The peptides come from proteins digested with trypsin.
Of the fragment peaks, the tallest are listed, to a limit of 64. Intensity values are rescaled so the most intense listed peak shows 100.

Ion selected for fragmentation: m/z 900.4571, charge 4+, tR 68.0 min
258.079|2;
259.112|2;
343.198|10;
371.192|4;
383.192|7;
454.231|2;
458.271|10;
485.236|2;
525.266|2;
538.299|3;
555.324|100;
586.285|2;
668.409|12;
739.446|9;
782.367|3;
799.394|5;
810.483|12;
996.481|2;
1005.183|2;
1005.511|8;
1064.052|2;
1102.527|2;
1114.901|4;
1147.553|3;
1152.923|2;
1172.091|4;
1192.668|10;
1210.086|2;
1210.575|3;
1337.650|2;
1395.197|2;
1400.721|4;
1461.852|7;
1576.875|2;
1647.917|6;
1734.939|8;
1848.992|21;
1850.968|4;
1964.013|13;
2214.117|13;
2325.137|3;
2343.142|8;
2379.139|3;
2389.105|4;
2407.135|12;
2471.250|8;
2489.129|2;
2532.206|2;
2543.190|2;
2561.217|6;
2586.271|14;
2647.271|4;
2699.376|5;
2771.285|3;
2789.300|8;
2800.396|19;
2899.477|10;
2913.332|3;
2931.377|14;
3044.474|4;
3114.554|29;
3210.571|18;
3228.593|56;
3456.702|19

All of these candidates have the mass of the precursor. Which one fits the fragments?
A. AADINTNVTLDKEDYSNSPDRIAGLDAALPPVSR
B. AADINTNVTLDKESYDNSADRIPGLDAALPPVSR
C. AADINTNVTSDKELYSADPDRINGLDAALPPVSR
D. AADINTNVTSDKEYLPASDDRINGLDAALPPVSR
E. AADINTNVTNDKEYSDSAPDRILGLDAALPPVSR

B, AADINTNVTLDKESYDNSADRIPGLDAALPPVSR.

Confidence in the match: confident
Interpreted peaks: 343.198 -> a4; 371.192 -> b4; 383.192 -> PGLD internal; 454.231 -> PGLDA internal; 458.271 -> y4; 485.236 -> b5; 525.266 -> PGLDAA internal; 538.299 -> y5-NH3; 555.324 -> y5; 586.285 -> b6; 668.409 -> y6; 739.446 -> y7; 782.367 -> b8-NH3; 799.394 -> b8; 810.483 -> y8; 1005.183 -> y28+++; 1005.511 -> y28+++ isotope; 1064.052 -> y20++; 1152.923 -> y32+++; 1172.091 -> y22++; 1192.668 -> y12; 1337.650 -> b25++; 1400.721 -> y26++; 1461.852 -> y14; 1576.875 -> y15; 1647.917 -> y16; 1734.939 -> y17; 1848.992 -> y18; 1964.013 -> y19; 2214.117 -> y21; 2325.137 -> y22-H2O; 2343.142 -> y22; 2379.139 -> a22; 2389.105 -> b22-H2O; 2407.135 -> b22; 2471.250 -> y23; 2543.190 -> b24-H2O; 2561.217 -> b24; 2586.271 -> y24; 2699.376 -> y25; 2771.285 -> b26-H2O; 2789.300 -> b26; 2800.396 -> y26; 2899.477 -> y27; 2931.377 -> b28; 3044.474 -> b29; 3114.554 -> y29; 3210.571 -> y30-H2O; 3228.593 -> y30; 3456.702 -> y32